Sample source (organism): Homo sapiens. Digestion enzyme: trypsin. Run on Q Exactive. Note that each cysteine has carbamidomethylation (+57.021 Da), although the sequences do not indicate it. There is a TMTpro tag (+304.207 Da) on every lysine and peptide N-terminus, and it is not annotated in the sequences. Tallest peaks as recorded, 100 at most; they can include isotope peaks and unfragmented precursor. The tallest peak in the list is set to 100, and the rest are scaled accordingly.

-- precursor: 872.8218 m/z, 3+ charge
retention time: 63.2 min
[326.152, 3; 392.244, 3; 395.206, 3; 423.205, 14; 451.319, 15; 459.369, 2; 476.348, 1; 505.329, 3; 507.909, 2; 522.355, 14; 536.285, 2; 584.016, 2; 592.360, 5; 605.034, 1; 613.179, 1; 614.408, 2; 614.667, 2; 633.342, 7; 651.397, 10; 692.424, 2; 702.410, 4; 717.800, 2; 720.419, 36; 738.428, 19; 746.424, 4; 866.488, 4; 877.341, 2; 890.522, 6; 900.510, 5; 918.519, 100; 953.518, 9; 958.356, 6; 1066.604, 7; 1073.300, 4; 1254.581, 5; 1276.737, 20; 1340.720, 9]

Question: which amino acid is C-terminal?
That is lysine (K).

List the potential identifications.
SLSQPTPPPMPILSQSEAK, 99%

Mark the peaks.
int PPM (326.152), b1+ (392.244), int PPPM (423.205), y1+ (451.319), b2+ (505.329), y2+ (522.355), int PPMPI (536.285), b3+ (592.360), int PPPMPI (633.342), y3+ (651.397), a4+ (692.424), b4-H2O+ (702.410), b4+ (720.419), y4+ (738.428), y5+ (866.488), a6+ (890.522), b6+ (918.519), y6+ (953.518), y7+ (1066.604), y9+ (1276.737), b10+ (1340.720)